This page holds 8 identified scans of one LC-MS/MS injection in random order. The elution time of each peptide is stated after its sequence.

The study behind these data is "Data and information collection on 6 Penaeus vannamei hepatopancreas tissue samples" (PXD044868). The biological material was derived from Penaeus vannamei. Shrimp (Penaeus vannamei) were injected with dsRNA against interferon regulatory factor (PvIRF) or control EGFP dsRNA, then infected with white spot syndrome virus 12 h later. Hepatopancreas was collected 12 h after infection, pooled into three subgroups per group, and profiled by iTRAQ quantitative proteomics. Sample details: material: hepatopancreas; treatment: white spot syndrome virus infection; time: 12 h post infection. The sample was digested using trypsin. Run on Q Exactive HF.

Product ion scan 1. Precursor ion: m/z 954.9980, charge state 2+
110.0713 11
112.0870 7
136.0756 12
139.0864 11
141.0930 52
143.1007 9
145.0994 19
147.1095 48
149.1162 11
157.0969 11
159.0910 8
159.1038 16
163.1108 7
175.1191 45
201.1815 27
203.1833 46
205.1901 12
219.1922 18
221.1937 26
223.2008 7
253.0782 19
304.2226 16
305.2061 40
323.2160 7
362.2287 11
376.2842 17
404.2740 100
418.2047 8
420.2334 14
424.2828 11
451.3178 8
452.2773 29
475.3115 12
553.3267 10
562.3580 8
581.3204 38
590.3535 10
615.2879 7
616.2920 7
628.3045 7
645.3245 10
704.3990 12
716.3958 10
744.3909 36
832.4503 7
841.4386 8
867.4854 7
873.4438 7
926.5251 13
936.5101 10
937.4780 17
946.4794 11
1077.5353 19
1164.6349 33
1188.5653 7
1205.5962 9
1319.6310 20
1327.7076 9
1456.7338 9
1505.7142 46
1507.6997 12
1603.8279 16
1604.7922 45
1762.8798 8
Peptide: (itraq8)-VWNQGFEVNINER (prob. 99%)
Ion assignments: 175.1191 y1, 418.2047 y3, 645.3245 y5, 744.3909 y6, 873.4438 y7, 1077.5353 y9, 1205.5962 y10, 1319.6310 y11, 1505.7142 y12, 404.2740 b1, 590.3535 b2, 704.3990 b3, 832.4503 b4, 628.3045 y5-NH3, 1188.5653 y10-NH3, 376.2842 a1, 562.3580 a2, 946.4794 precursor-NH3^2, 112.0870 imm R-NH3, 159.0910 imm W
RT: 45.7 min

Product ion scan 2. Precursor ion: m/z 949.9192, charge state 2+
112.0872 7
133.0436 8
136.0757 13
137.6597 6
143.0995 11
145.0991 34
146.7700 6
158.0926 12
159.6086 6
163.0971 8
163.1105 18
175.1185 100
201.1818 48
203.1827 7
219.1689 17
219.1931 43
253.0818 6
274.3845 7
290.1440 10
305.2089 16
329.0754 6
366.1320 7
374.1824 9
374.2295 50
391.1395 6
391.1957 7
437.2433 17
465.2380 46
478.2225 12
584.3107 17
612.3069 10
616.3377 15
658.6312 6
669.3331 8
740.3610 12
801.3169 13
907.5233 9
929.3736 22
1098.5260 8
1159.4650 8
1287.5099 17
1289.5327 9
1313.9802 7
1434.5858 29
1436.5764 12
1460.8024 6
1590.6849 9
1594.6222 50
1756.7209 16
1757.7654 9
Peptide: (itraq8)-C(cam)FGATEQC(cam)YSTDR (prob. 99%)
Ion assignments: 175.1185 y1, 290.1440 y2, 391.1957 y3, 478.2225 y4, 801.3169 y6, 929.3736 y7, 1159.4650 y9, 1287.5099 y11, 1434.5858 y12, 465.2380 b1, 612.3069 b2, 669.3331 b3, 740.3610 b4, 1098.5260 b7, 158.0926 y1-NH3, 437.2433 a1, 584.3107 a2, 112.0872 imm R-NH3, 133.0436 imm C(cam), 136.0757 imm Y, 305.2089 whole tag
RT: 29.3 min

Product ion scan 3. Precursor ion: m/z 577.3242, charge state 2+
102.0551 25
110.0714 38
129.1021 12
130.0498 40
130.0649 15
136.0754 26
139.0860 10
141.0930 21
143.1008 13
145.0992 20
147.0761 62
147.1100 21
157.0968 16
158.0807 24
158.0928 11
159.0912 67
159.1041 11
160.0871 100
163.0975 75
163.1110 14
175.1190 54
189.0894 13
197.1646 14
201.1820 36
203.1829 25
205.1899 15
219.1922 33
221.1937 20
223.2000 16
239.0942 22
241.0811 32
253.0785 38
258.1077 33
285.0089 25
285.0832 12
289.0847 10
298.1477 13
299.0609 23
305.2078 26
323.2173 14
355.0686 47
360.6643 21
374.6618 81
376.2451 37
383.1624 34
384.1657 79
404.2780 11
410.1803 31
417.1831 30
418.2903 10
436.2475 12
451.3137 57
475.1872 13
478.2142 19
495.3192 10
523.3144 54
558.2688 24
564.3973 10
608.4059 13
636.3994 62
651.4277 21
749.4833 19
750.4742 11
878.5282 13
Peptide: (itraq8)-AFLIEEQ (prob. 98%)
Ion assignments: 147.0761 y1, 376.2451 b1, 523.3144 b2, 636.3994 b3, 749.4833 b4, 878.5282 b5, 130.0498 y1-NH3, 258.1077 y2-H2O, 495.3192 a2, 608.4059 a3, 102.0551 imm E
RT: 46.1 min

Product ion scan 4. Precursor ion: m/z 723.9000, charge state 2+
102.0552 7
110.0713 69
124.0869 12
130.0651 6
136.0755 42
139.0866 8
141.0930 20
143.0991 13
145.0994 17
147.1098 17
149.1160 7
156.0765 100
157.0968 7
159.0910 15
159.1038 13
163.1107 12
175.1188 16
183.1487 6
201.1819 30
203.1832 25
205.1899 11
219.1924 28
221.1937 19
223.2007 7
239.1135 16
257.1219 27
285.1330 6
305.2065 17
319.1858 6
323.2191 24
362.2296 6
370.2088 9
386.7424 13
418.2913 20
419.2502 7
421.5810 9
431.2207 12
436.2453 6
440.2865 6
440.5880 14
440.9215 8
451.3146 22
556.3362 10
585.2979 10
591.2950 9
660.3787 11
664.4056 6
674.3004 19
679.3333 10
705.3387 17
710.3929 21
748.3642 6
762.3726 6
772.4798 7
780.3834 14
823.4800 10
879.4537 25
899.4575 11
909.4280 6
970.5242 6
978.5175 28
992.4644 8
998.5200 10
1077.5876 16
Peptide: (itraq8)-NMETVVVITH (prob. 99%)
Ion assignments: 156.0765 y1, 257.1219 y2, 370.2088 y3, 419.2502 b1, 679.3333 b3, 780.3834 b4, 879.4537 b5, 978.5175 b6, 1077.5876 b7, 239.1135 y2-H2O, 762.3726 b4-H2O, 102.0552 imm E, 110.0713 imm H
RT: 37.7 min

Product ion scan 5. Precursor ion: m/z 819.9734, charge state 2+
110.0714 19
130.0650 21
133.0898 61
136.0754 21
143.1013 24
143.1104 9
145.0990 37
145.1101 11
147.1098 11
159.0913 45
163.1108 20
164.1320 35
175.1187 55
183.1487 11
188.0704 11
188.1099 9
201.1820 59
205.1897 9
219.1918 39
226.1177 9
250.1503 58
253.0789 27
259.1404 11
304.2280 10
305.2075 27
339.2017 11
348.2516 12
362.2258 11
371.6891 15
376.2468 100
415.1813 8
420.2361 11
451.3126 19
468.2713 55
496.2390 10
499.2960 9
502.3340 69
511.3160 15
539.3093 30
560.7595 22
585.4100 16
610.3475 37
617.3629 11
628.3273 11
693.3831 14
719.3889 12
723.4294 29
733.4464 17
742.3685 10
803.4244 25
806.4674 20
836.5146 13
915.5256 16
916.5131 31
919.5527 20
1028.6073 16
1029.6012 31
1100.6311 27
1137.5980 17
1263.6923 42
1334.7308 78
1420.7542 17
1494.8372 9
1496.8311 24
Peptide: (itraq8)-AYALLGEDLLTR (prob. 99%)
Ion assignments: 175.1187 y1, 502.3340 y4, 617.3629 y5, 803.4244 y7, 916.5131 y8, 1029.6012 y9, 1100.6311 y10, 1263.6923 y11, 376.2468 b1, 539.3093 b2, 610.3475 b3, 723.4294 b4, 836.5146 b5, 1137.5980 b8, 259.1404 y2-NH3, 348.2516 a1, 511.3160 a2, 415.1813 int LGED, 136.0754 imm Y
RT: 54.6 min

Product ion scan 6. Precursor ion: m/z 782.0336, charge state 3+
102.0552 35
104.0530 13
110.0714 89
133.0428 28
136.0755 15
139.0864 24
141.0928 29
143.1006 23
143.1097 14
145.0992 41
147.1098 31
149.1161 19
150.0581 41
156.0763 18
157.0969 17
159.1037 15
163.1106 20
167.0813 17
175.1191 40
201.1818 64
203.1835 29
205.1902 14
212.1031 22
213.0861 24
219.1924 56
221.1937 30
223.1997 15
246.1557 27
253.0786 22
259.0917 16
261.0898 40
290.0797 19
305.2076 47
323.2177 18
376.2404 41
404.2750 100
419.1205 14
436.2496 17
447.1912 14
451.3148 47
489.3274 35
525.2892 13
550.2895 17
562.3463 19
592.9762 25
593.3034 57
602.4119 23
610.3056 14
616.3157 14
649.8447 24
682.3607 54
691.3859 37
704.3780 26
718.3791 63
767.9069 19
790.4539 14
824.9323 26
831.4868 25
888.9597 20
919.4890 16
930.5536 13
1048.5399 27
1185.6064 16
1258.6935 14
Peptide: (itraq8)-VSAEVEEHLHVNQC(cam)EEM (prob. 99%)
Ion assignments: 150.0581 y1, 404.2750 b1, 562.3463 b3, 691.3859 b4, 790.4539 b5, 919.4890 b6, 1048.5399 b7, 1185.6064 b8, 593.3034 b8^2, 649.8447 b9^2, 718.3791 b10^2, 767.9069 b11^2, 824.9323 b12^2, 888.9597 b13^2, 261.0898 y2-H2O, 419.1205 int C(cam)EE, 102.0552 imm E, 104.0530 imm M, 110.0714 imm H, 133.0428 imm C(cam)
RT: 41.1 min

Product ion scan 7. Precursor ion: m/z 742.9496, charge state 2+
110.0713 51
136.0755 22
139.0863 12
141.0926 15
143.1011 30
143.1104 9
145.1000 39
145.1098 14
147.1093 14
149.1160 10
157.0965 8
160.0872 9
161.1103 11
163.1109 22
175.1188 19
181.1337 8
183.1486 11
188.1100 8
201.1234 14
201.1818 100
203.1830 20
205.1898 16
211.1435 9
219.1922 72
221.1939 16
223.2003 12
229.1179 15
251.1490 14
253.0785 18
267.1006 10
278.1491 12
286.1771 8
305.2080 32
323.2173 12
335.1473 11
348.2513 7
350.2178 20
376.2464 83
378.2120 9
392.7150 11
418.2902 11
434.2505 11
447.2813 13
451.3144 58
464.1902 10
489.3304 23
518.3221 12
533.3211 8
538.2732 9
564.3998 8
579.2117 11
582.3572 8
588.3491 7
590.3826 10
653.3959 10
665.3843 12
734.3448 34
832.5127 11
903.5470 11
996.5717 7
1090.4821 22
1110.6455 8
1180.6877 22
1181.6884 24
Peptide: (itraq8)-AITLEAMK(itraq8) (prob. 99%)
Ion assignments: 451.3144 y1, 582.3572 y2, 653.3959 y3, 996.5717 y6, 376.2464 b1, 489.3304 b2, 590.3826 b3, 832.5127 b5, 903.5470 b6, 348.2513 a1
RT: 39.8 min

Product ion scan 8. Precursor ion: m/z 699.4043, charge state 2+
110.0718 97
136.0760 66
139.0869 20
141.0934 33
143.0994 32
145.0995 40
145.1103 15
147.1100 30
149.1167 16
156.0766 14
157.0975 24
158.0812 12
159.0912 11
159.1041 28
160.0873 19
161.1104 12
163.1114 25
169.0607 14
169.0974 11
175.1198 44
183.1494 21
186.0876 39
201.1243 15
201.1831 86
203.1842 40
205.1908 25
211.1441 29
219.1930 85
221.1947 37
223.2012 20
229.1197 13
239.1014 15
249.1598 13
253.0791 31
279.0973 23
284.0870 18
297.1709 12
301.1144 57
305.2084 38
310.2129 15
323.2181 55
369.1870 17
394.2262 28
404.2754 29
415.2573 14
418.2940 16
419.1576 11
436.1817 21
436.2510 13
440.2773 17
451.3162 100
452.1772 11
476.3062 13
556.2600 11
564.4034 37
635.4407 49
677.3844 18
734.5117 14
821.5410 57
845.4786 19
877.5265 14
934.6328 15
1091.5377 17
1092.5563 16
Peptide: GQDYISVAIK(itraq8) (prob. 99%)
Ion assignments: 451.3162 y1, 564.4034 y2, 635.4407 y3, 734.5117 y4, 821.5410 y5, 934.6328 y6, 186.0876 b2, 301.1144 b3, 169.0607 b2-NH3, 284.0870 b3-NH3, 136.0760 imm Y
RT: 38.1 min